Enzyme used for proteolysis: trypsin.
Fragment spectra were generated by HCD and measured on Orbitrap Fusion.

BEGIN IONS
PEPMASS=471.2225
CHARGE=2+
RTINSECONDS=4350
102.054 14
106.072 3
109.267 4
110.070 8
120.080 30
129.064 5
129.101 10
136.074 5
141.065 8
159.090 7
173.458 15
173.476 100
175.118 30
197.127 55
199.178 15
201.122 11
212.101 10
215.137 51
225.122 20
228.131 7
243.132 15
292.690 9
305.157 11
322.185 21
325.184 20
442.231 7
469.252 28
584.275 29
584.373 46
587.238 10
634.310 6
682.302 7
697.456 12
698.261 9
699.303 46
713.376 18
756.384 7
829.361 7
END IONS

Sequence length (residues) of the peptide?
7 amino acid residues.

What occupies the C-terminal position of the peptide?
That is arginine (R).

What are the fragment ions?
175.12  y1 +R
322.19  y2 +F
469.25  y3 +F
584.28  y4 +D
699.30  y5 +D
243.13  b2 +EL
305.16  y2-NH3
225.12  b2-H2O
102.05  a1
215.14  a2
120.08  immonium F

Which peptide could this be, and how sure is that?
ELDDFFR
Estimated confidence: secure
Competing matches: nothing close

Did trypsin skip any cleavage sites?
Missed sites: 0.